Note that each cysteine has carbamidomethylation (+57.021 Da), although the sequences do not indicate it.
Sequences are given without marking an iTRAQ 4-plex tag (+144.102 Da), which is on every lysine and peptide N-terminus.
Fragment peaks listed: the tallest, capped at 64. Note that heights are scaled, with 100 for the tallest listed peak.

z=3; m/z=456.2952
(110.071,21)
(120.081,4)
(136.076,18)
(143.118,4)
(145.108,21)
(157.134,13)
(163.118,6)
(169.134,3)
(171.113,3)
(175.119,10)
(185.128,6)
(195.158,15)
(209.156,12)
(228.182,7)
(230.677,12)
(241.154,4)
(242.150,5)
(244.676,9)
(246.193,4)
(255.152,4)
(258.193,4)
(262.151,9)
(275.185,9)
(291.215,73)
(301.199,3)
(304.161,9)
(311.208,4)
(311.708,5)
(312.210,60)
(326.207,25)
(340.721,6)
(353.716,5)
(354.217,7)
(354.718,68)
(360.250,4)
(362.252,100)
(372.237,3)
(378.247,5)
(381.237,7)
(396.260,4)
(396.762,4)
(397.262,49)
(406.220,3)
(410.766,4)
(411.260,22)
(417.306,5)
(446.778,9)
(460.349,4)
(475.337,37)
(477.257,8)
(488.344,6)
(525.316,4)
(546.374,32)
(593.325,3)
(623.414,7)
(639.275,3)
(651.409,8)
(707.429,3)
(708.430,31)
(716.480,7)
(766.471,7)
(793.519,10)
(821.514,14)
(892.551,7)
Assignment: KAYGLALAK (0.99)
Chemical formula: C56[13C]9H111N14[15N]3O14
Error: -5.2 ppm
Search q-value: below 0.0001
Protein match: Transketolase (Tkt, P40142)
Taxon: Mus musculus
Residues whose order the peaks leave open: none
Explained peaks:
362.25 → y2
291.22 → y1
354.72 → b4++
475.34 → y3
546.37 → y4
708.43 → b4
326.21 → b3++
411.26 → b5++
145.11 → cleaved tag
136.08 → immonium Y
821.51 → b5
157.13 → int. LA-CO
209.16 → b1++
793.52 → a5
446.78 → b6++
244.68 → b2++
651.41 → b3
716.48 → y6
892.55 → b6
623.41 → a3
185.13 → int. LA
488.34 → b2
417.31 → b1
242.15 → int. GLA
143.12 → int. GL-CO
460.35 → a2
171.11 → int. GL

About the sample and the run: Sampled organism(s): Mus musculus. Experimental condition: material: sperm; itraq mix: Cmtm4 knockout and wild type. Protein digestion was performed with trypsin. Tandem mass spectra were obtained on Q Exactive.